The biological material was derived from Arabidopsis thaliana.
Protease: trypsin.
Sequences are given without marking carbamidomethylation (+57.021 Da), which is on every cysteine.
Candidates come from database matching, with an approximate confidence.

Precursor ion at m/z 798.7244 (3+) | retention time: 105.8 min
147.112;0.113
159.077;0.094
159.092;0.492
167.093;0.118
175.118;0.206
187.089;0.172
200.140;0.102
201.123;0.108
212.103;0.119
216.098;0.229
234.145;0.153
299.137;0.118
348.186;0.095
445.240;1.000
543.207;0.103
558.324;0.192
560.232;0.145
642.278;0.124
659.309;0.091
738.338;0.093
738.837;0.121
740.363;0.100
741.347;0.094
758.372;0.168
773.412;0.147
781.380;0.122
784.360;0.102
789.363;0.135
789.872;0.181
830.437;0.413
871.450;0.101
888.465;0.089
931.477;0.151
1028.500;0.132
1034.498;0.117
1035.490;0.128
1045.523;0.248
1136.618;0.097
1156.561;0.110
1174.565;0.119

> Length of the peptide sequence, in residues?
Number of residues: 22.

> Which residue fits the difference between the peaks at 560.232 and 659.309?
Gap of 99.077 observed, consistent with residue mass 99.068 for valine (V).

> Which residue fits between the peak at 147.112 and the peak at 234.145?
They sit 87.033 apart, and that matches serine (S) (residue mass 87.032).

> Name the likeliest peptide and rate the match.
SGATNEVVLYWENTGSQLPNSK (secure, 99%)

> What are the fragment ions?
  147.112 y1
  159.077 int(TG)
  159.092 imm. W
  212.103 int(PN)
  216.098 b3
  234.145 y2
  299.137 b4-H2O
  348.186 y3
  445.240 y4
  543.207 b6-NH3
  558.324 y5
  560.232 b6
  642.278 b7-NH3
  659.309 b7
  740.363 b8-H2O
  741.347 b8-NH3
  758.372 b8
  773.412 y7
  830.437 y8
  871.450 b9
  931.477 y9
  1028.500 y10-NH3
  1034.498 b10
  1045.523 y10
  1156.561 y11-H2O
  1174.565 y11